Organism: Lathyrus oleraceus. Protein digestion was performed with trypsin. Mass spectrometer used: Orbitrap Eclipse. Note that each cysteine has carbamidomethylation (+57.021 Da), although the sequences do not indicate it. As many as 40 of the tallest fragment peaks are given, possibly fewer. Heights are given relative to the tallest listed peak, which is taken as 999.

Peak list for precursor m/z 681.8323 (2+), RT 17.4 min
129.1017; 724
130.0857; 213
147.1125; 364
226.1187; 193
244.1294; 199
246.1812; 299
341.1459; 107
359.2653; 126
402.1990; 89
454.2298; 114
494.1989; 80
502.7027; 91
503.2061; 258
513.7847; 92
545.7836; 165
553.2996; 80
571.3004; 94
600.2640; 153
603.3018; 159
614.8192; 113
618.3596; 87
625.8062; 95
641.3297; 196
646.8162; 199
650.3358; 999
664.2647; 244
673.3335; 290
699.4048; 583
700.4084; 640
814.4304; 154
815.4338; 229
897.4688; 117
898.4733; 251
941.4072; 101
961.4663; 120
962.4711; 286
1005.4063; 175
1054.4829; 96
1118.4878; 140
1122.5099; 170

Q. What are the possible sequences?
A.
- ASDKM[+15.9949]DPNELVK (0.99)

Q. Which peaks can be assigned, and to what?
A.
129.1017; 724 y1-18
130.0857; 213 y1-17
147.1125; 364 y1
226.1187; 193 unknown
244.1294; 199 unknown
246.1812; 299 y2
341.1459; 107 PNE internal
359.2653; 126 y3
402.1990; 89 b4
454.2298; 114 PNEL internal
494.1989; 80 unknown
502.7027; 91 b9^2
503.2061; 258 unknown
513.7847; 92 unknown
545.7836; 165 unknown
553.2996; 80 PNELV internal
571.3004; 94 unknown
600.2640; 153 b11-17^2
603.3018; 159 unknown
614.8192; 113 unknown
618.3596; 87 unknown
625.8062; 95 unknown
641.3297; 196 unknown
646.8162; 199 unknown
650.3358; 999 unknown
664.2647; 244 b6
673.3335; 290 unknown
699.4048; 583 y6
700.4084; 640 unknown
814.4304; 154 y7
815.4338; 229 unknown
897.4688; 117 y8-64
898.4733; 251 unknown
941.4072; 101 unknown
961.4663; 120 y8
962.4711; 286 unknown
1005.4063; 175 unknown
1054.4829; 96 unknown
1118.4878; 140 unknown
1122.5099; 170 unknown

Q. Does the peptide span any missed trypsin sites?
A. Yes; the enzyme missed 1, after K4.

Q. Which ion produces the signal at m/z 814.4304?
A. At m/z 814.4304: y7, corresponding to the last 7 residues (DPNELVK), charge 1+.

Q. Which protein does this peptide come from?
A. Phospho-2-dehydro-3-deoxyheptonate aldolase (KIW84_015708, A0A9D5BRX0, Pisum sativum), residues 337 to 348.